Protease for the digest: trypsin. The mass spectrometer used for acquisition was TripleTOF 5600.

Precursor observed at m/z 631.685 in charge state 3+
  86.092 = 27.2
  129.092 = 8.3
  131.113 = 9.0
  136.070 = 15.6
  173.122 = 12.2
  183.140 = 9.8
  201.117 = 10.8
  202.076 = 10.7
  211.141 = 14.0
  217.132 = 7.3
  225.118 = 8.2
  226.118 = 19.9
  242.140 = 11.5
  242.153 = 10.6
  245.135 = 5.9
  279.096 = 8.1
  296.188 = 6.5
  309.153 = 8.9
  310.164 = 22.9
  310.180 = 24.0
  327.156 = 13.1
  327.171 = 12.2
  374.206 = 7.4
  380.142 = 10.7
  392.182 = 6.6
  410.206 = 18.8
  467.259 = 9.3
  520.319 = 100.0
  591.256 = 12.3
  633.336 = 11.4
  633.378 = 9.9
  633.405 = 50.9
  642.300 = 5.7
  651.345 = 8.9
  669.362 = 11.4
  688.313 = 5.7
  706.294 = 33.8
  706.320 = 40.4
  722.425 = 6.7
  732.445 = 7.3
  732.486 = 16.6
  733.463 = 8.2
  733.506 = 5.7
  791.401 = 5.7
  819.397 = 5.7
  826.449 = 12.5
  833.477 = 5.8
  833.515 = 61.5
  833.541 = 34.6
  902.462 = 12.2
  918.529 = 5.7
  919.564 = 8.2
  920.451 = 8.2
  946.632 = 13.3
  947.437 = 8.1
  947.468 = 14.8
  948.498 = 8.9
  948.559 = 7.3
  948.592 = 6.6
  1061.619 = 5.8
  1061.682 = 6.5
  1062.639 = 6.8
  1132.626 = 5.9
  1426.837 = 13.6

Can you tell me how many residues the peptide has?
The peptide is 16 residues long.

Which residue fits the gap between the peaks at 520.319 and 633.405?
Peak-to-peak difference 113.086; matches leucine or isoleucine (L/I), residue mass 113.084.

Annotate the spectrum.
310.180 y2+
520.319 y4+
633.405 y5+
833.515 y7+
1061.619 y9+
826.449 y14++
242.153 b2+
467.259 b4+
669.362 b6+
947.437 b8+
651.345 b6-H2O+
327.171 internal PQT
392.182 internal YDI

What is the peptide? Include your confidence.
LQPQTTYDITVLPIYK, 0.99

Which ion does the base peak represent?
The peak at m/z 520.319 is the ion y4+, which here means the last 4 residues (PIYK), charge 1+.

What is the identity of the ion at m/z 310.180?
m/z 310.180 corresponds to y2+, i.e. the last 2 residues (YK), charge 1+.

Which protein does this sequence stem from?
Collagen alpha-1(XII) chain (COL12A1, Q99715), residues 1055 to 1070.